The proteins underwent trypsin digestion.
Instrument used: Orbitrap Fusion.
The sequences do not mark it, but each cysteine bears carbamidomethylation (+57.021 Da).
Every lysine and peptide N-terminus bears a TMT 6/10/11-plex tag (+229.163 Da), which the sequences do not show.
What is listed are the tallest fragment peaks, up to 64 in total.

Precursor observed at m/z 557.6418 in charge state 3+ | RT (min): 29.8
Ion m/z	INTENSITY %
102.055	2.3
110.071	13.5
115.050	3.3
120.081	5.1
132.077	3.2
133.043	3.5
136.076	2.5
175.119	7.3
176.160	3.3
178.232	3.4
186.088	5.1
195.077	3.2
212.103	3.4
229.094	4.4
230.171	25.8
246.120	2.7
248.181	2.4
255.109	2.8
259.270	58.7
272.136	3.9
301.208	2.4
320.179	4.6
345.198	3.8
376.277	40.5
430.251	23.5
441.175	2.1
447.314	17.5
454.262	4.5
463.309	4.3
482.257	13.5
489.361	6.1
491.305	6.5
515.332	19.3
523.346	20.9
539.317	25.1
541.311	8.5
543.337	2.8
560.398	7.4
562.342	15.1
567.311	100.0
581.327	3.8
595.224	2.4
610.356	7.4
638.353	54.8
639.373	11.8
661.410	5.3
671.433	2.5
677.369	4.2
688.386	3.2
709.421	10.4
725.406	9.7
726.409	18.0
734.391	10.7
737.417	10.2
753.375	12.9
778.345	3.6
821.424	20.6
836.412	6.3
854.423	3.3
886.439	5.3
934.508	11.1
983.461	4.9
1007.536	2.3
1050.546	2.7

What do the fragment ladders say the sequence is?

The neutral mass is 1669.904 Da for the 3+ precursor at m/z 557.6418.

y series, reading in from the C-terminus, initial value water plus a proton (19.018):
y2 491.305: +472.287 = a mass that would fit D + K(+229.16)
y3 562.342: +71.037 = A
y4 677.369: +115.027 = D
y5 734.391: +57.022 = G
y6 821.424: +87.033 = S
y7 934.508: +113.084 = L/I
Whole peptide (MH+) minus the last y ion: 736.40 = a gap, left open

b series read N-terminus first; origin at a proton (1.007):
b1 301.208: +300.201 = A with the terminal +229.16
b2 430.251: +129.043 = E
b3 567.311: +137.060 = H
b4 638.353: +71.042 = A
b5 737.417: +99.064 = V

Sequence with mass gaps: AEHAVLSGDA[472.287 Da]. I and L are not distinguished.

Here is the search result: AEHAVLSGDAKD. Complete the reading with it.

The gap of 472.287 is K[TMT6plex]D, calculated 472.285.
Peptide mass: 1669.904 Da (calculated).

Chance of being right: 99%
Peak labels:
mz,ion
102.055,immonium E
110.071,immonium H
230.171,tag ion
301.208,b1
430.251,b2
491.305,y2
539.317,a3
562.342,y3
567.311,b3
610.356,a4
638.353,b4
677.369,y4
709.421,a5
734.391,y5
737.417,b5
821.424,y6
934.508,y7